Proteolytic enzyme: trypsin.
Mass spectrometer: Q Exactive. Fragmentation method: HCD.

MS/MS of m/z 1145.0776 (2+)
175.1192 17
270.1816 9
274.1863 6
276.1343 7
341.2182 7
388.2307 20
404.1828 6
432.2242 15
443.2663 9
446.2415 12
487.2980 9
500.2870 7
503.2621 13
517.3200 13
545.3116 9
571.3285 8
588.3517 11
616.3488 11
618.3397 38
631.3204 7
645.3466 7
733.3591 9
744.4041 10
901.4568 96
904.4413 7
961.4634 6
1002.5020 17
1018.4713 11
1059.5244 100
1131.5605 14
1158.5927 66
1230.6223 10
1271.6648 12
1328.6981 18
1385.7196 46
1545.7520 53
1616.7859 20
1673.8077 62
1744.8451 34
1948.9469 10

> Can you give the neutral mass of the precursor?
2288.141 Da, the result of (m/z minus 1.00728) times 2.

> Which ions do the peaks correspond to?
175.1192 is y1 +R; 274.1863 is y2 +V; 388.2307 is y3 +N; 487.2980 is y4 +V; 618.3397 is y5 +M; 733.3591 is y6 +D; 901.4568 is y8 +PA; 1002.5020 is y9 +T; 1059.5244 is y10 +G; 1158.5927 is y11 +V; 1271.6648 is y12 +I; 1328.6981 is y13 +G; 1385.7196 is y14 +G; 1545.7520 is y15 +C(+57.02); 1616.7859 is y16 +A; 1673.8077 is y17 +G; 1744.8451 is y18 +A; 1948.9469 is y20 +GF; 270.1816 is b3 +VGI; 341.2182 is b4 +A; 545.3116 is b6 +GF; 616.3488 is b7 +A; 744.4041 is b9 +GA; 904.4413 is b10 +C(+57.02); 961.4634 is b11 +G; 1018.4713 is b12 +G; 1131.5605 is b13 +I; 1230.6223 is b14 +V; 588.3517 is a7; 276.1343 is AGF internal

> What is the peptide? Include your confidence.
VGIAGFAGAC(+57.02)GGIVGTPADMVNVR (firm)